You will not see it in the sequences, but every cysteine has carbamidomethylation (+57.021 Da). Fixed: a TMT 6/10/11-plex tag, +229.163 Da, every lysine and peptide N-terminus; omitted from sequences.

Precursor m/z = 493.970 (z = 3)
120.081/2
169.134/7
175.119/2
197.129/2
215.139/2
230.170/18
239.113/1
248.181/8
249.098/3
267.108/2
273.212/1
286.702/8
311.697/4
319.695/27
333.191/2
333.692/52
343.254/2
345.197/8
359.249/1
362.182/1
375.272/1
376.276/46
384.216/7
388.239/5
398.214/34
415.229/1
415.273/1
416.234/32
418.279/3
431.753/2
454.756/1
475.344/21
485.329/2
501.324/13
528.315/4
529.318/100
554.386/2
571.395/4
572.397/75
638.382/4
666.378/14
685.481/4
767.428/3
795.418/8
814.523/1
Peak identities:
* 169.134 = internal PV-CO
* 197.129 = internal PV
* 230.170 = whole tag
* 239.113 = internal HE-CO
* 249.098 = internal HE-H2O
* 267.108 = internal HE
* 286.702 = y_3²⁺
* 333.692 = b_4²⁺
* 345.197 = b_1
* 359.249 = y_1-NH3
* 376.276 = y_1
* 388.239 = a_2
* 398.214 = b_5²⁺
* 416.234 = b_2
* 454.756 = b_6²⁺
* 475.344 = y_2
* 501.324 = a_3
* 529.318 = b_3
* 554.386 = y_3-H2O
* 572.397 = y_3
* 638.382 = a_4
* 666.378 = b_4
* 685.481 = y_4
* 767.428 = a_5
* 795.418 = b_5
* 814.523 = y_5
Leading candidate: DALHEIPVK (confidence 99%)
Modified residues: only the fixed ones | Cleavages seen: 8 of 8 | Source protein: Insulin-like growth factor-binding protein 7 (IGFBP7, Q16270) | Protein positions: 267-275 | Neutral mass: 1478.888 Da | Peptide ends: one end was not made by the enzyme | Residues whose order the peaks leave open: none

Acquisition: This sample is of Homo sapiens origin. The sample: material: lung tissue; clinical group: never-smoker lung adenocarcinoma without EGFR or ALK alteration; extract: tryptic peptides, high-pH reversed-phase fraction, global proteome; fraction: 13. The sample was digested using trypsin. The measurements used Q Exactive as the mass spectrometer and HCD for fragmentation.